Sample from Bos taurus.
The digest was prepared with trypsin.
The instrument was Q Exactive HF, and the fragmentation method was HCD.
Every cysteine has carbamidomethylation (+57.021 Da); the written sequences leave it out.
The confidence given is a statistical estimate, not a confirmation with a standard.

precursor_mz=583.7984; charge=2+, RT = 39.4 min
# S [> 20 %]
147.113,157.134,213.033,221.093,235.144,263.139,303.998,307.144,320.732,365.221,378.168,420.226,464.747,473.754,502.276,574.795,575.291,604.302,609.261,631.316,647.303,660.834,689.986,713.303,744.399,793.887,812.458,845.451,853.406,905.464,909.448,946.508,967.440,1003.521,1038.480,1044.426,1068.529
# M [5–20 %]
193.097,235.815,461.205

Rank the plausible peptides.
YGTTLEHFAK (0.99)

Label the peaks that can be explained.
147.11 = y1, 221.09 = b2, 575.29 = p-NH3++, 845.45 = y7, 744.40 = y6, 1003.52 = y9, 631.32 = y5, 502.28 = y4, 365.22 = y3, 946.51 = y8, 647.30 = b6-H2O, 574.80 = p-H2O++, 473.75 = y8++, 464.75 = y8-H2O++, 193.10 = a2

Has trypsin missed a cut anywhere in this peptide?
Zero.

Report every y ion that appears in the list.
y1, y3, y4, y5, y6, y7, y8 and y9.

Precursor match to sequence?
The error is +4.7 ppm, given a calculated m/z of 583.7957.

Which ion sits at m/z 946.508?
The m/z 946.508 peak is y8, meaning the last 8 residues (TTLEHFAK), charge 1+.